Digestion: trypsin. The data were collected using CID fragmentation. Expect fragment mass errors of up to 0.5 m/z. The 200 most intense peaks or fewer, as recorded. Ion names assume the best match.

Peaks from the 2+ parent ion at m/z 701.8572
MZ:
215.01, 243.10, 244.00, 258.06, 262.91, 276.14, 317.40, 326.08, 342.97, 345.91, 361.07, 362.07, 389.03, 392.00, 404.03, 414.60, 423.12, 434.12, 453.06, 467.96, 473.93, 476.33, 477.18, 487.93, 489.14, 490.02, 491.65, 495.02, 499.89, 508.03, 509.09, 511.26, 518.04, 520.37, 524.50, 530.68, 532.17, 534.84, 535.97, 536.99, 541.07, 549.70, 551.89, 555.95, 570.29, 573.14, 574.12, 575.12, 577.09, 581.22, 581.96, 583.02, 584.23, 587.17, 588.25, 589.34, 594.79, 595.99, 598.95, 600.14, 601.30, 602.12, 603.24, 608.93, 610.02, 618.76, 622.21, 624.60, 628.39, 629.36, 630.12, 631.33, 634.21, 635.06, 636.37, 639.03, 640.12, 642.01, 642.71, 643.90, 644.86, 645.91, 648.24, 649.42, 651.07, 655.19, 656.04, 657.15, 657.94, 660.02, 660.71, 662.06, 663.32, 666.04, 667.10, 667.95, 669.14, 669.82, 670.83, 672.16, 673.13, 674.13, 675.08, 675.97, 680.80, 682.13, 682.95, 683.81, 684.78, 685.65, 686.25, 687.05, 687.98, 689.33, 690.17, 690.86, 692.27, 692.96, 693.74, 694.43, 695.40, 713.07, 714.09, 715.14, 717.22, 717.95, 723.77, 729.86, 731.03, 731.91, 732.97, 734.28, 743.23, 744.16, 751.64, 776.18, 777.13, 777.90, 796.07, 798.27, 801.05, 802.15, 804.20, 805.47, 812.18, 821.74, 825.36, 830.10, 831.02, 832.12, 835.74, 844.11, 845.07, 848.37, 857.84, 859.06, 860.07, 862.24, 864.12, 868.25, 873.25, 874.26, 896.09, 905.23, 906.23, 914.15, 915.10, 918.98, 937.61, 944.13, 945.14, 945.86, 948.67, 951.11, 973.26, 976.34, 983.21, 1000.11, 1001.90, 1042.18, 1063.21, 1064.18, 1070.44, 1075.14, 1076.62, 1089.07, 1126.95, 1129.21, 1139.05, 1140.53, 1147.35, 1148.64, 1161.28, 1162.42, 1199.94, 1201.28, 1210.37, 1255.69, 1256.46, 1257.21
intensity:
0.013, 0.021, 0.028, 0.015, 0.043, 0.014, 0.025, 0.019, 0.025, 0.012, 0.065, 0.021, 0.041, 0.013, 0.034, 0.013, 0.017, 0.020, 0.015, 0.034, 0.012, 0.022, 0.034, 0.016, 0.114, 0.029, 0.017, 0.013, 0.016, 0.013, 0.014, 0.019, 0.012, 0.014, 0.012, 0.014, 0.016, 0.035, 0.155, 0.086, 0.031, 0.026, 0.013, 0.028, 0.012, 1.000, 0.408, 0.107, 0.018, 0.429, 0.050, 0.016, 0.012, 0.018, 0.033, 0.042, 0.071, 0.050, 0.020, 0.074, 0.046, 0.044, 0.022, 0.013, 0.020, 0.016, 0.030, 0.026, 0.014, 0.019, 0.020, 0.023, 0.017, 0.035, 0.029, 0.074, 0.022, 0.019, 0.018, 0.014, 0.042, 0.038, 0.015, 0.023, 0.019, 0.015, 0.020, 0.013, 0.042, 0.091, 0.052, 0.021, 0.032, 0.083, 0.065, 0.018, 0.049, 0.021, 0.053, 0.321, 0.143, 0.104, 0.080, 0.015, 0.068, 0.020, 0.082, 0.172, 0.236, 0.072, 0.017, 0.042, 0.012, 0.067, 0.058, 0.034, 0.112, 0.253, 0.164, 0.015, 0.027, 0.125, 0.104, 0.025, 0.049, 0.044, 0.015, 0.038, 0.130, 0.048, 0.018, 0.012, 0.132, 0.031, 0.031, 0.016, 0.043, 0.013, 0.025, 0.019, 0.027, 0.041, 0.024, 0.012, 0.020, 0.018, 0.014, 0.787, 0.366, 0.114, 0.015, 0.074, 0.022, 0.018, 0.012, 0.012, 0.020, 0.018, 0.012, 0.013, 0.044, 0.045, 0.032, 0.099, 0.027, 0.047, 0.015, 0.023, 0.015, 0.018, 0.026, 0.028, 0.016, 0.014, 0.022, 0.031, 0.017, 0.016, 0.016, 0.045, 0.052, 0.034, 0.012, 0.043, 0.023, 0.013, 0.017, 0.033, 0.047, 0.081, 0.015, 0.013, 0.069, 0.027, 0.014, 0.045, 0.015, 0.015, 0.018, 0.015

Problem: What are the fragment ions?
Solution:
ion	m/z
y3	389.03
y5	573.14
y6	672.16
y7	743.23
y9	973.26
b4	342.97
b7	660.02
b8	731.03
b9	830.10
b6-18	541.07
b8-18	713.07
parent-18^2	692.96
y5 13C	574.12
y6 13C	673.13
b8 13C	731.91
y7 13C	744.16
b9 13C	831.02

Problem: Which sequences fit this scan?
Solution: [Acetyl]-AAASSETAVPSLEK
Match confidence: firm

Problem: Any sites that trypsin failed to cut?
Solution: None.

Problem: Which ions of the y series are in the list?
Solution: y3, y5, y6, y7 and y9.